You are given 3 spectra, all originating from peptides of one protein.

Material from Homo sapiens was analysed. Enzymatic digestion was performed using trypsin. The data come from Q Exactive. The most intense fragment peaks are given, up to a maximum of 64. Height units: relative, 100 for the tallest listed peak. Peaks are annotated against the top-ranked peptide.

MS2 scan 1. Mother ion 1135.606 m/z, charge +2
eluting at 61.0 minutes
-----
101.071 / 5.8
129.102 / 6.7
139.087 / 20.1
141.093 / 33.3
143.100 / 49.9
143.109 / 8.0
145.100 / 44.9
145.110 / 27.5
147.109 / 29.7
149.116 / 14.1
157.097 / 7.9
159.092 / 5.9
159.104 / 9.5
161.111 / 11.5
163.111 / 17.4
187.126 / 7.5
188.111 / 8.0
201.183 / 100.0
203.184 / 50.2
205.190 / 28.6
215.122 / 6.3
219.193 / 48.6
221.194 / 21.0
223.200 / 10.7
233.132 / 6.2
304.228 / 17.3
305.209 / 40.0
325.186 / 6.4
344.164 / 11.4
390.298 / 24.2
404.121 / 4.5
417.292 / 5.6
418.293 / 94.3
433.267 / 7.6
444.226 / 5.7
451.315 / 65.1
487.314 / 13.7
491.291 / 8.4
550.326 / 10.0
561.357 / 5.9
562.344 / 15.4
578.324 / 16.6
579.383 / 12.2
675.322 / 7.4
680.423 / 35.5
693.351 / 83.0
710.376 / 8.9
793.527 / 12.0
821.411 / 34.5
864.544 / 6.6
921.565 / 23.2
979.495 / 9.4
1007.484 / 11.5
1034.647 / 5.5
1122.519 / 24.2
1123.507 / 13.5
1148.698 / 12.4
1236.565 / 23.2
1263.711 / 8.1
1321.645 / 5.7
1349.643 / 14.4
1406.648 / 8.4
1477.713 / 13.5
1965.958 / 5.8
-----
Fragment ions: 451.315 (y1), 579.383 (y2), 680.423 (y3), 864.544 (y5), 921.565 (y6), 1034.647 (y7), 1148.698 (y8), 1263.711 (y9), 418.293 (b1), 578.324 (b2), 693.351 (b3), 821.411 (b4), 1007.484 (b5), 1122.519 (b6), 1236.565 (b7), 1349.643 (b8), 1406.648 (b9), 1477.713 (b10), 562.344 (y2-NH3), 390.298 (a1), 550.326 (a2), 979.495 (a5), 1321.645 (a8), 404.121 (int. C[Carbamidomethyl]DQ), 101.071 (immonium Q), 159.092 (immonium W)
Putative peptide: [iTRAQ8plex]-IC[Carbamidomethyl]DQWDNLGALTQK[iTRAQ8plex]
Confidence: 99%

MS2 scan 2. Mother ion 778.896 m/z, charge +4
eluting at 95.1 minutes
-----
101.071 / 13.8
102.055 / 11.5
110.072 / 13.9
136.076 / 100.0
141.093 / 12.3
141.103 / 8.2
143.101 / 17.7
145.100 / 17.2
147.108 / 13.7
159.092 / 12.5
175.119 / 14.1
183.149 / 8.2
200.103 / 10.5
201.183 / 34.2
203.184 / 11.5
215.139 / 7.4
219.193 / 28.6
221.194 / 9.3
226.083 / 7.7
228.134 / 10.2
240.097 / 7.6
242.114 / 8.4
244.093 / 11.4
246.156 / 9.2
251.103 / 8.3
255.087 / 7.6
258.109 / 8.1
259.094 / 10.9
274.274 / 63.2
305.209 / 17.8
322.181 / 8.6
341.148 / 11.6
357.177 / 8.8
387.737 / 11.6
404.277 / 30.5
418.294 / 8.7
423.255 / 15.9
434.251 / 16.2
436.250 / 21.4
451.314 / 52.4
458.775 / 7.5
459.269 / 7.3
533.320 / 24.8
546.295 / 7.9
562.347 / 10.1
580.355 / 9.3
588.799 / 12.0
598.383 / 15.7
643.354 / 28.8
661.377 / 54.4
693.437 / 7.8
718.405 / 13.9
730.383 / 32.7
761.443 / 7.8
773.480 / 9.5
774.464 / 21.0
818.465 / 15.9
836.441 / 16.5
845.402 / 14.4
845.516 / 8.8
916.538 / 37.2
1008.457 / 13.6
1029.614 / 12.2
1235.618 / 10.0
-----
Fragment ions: 175.119 (y1), 246.156 (y2), 459.269 (y4), 546.295 (y5), 643.354 (y6), 322.181 (y6++), 730.383 (y7), 845.402 (y8), 1008.457 (y9), 404.277 (b1), 533.320 (b2), 661.377 (b3), 774.464 (b4), 845.516 (b5), 916.538 (b6), 1029.614 (b7), 357.177 (y7-NH3++), 101.071 (immonium Q), 102.055 (immonium E), 136.076 (immonium Y)
Putative peptide: [iTRAQ8plex]-VEQIAAIAQELNELDYYDSPSVNAR
Confidence: 99%

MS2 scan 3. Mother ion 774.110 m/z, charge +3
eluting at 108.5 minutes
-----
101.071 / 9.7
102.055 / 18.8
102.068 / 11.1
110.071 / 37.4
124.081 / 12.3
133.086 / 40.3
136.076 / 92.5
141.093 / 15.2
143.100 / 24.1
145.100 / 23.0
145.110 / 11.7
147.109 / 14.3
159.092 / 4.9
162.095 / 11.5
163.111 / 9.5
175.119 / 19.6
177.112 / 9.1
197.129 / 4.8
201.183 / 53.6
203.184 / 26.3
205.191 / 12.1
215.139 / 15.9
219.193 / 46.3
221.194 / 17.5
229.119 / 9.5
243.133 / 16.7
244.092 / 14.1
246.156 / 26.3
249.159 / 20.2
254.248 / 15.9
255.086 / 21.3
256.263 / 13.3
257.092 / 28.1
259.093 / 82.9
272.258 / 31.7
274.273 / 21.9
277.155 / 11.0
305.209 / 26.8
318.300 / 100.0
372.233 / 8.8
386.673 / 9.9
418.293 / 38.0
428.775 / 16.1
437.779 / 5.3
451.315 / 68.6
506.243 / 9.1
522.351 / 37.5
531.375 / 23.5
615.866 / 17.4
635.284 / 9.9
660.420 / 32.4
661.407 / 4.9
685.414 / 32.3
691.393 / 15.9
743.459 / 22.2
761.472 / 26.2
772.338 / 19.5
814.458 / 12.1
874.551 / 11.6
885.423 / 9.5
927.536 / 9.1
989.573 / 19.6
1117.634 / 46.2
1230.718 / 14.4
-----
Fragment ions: 451.315 (y1), 522.351 (y2), 685.414 (y3), 814.458 (y4), 927.536 (y5), 418.293 (b1), 531.375 (b2), 660.420 (b3), 761.472 (b4), 874.551 (b5), 989.573 (b6), 1117.634 (b7), 1230.718 (b8), 743.459 (b4-H2O), 101.071 (immonium Q), 102.055 (immonium E), 136.076 (immonium Y), 305.209 (intact tag)
Putative peptide: [iTRAQ8plex]-LLETIDQLYLEYAK[iTRAQ8plex]
Confidence: 99%

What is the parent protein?
Alpha-actinin-1 (ACTN1, P12814).

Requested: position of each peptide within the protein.
VEQIAAIAQELNELDYYDSPSVNAR (451-475), ICDQWDNLGALTQK (479-492), LLETIDQLYLEYAK (503-516).

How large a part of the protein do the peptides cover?
53 of 892 residues; coverage 6%.